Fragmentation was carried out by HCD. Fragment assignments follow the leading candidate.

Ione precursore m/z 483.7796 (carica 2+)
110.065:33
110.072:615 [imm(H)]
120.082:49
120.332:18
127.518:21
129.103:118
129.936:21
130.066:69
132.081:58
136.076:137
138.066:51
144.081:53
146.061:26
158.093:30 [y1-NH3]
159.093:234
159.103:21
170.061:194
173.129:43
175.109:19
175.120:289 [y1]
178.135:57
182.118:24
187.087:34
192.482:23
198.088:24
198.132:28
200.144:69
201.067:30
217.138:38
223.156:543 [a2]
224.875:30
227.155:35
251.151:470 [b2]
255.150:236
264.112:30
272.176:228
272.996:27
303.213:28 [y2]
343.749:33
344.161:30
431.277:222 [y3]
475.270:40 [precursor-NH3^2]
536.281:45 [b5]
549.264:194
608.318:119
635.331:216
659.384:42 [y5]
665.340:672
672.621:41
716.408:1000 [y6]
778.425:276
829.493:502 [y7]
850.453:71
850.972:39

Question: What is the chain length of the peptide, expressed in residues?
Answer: Length: 8 residues.

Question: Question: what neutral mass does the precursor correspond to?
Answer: 965.545 Da = 2 × (m/z − 1.00728).

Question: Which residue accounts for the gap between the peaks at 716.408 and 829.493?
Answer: It works out to 113.085, which fits leucine or isoleucine (L/I) (residue mass 113.084).

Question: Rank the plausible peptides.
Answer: HLGLDQKR, 0.99

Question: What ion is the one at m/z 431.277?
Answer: Ion: y3. m/z: 431.277. Corresponds to the last 3 residues (QKR), charge 1+.

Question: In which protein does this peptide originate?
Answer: Beta-glucuronidase (GUSB, P08236), residues 570 to 577.

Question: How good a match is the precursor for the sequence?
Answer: Compared with the calculated m/z (483.7776), the error amounts to +4.1 ppm.